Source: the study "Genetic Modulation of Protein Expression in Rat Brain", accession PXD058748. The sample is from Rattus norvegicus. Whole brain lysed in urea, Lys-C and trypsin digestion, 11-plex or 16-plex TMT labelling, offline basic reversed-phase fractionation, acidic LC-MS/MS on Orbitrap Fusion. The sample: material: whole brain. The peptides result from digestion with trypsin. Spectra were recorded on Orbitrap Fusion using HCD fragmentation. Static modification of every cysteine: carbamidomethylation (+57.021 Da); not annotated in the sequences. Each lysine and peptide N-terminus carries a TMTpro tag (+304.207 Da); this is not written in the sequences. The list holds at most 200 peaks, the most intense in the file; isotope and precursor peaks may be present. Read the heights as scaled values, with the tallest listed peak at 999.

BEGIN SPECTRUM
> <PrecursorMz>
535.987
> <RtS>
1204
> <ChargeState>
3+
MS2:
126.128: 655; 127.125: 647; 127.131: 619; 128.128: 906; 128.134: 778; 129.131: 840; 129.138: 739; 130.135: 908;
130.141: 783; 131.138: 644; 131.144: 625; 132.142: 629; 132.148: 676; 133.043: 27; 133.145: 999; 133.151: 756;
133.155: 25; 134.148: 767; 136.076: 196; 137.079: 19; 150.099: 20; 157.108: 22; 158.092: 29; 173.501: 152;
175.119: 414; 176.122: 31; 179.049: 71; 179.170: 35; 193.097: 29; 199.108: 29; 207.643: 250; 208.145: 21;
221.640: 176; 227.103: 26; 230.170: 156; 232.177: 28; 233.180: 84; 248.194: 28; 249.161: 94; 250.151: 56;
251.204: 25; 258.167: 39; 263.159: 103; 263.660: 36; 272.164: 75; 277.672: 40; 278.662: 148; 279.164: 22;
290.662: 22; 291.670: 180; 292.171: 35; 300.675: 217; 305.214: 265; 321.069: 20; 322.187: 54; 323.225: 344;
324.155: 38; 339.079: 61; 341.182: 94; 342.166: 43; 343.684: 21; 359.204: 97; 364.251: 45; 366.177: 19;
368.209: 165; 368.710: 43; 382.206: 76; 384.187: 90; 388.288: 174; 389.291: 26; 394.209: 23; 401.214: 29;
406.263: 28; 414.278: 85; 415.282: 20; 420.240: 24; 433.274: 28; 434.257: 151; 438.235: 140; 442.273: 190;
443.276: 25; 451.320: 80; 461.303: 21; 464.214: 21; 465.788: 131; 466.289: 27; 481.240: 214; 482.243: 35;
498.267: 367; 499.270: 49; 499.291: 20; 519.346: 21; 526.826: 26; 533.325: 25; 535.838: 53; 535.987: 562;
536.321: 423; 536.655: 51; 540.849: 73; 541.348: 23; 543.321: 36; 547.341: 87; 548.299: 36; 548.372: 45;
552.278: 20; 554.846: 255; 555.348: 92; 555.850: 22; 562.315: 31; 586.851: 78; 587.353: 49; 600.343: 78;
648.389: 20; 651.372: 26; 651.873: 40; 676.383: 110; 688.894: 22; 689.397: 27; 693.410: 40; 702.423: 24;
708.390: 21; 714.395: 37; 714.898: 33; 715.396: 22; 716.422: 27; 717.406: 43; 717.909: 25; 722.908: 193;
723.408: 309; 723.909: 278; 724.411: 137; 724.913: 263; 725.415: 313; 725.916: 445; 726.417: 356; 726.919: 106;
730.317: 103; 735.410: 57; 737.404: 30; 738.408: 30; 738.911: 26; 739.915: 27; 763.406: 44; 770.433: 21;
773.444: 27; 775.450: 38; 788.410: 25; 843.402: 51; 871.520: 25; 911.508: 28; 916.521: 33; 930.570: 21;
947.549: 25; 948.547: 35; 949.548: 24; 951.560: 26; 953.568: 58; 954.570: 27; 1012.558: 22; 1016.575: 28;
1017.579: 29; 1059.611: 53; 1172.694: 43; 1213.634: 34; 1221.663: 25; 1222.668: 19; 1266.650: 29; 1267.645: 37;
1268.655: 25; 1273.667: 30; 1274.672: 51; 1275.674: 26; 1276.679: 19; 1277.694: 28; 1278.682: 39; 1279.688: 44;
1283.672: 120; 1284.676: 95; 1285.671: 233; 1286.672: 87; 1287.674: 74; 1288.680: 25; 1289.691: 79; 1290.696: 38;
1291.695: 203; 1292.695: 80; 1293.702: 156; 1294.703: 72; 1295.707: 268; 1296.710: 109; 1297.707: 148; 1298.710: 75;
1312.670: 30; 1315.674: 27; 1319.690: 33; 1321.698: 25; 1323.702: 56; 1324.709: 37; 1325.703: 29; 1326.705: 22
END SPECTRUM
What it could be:
1. EIEKPPER (confident, 99%)
Molecular formula: C59[13C]14H122N14[15N]4O21 | Monoisotopic mass: 1604.9383 Da | Cleavages seen: 6 of 7 | Protein: Zinc finger MYM-type containing 3 (Zmym3, A0A8I6A895) | Location: 231-238 | Order not fixed by the main ion series: P6-E7
Interpreted peaks:
- reporter, 133.145
- reporter, 130.135
- reporter, 128.128
- reporter, 129.131
- reporter, 130.141
- reporter, 128.134
- reporter, 134.148
- reporter, 133.151
- reporter, 129.138
- reporter, 132.148
- reporter, 126.128
- reporter, 127.125
- reporter, 131.138
- reporter, 132.142
- reporter, 131.144
- reporter, 127.131
- precursor+++, 535.987
- precursor+++ 13C, 536.321
- y1, 175.119
- y4, 498.267
- whole tag, 305.214
- b4++, 554.846
- y4-NH3, 481.240
- b1, 434.257
- y5++, 465.788
- b3, 676.383
- b4++ 13C, 555.348
- y3-NH3, 384.187
- b2, 547.341
- y7++, 586.851
- y6, 1059.611
- precursor+++ 13C2, 536.655
- y7++ 13C, 587.353
- y4 13C, 499.270
- y7, 1172.694
- PPE internal, 324.155
- y4-NH3 13C, 482.243
- y1 13C, 176.122
- y3, 401.214
- y1-NH3, 158.092
- a1, 406.263
- b7++, 716.422
- y5++ 13C, 466.289
- reporter, 133.155
- b4++ 13C2, 555.850
- y1-H2O, 157.108
- y5, 930.570
- a2, 519.346
- a3, 648.389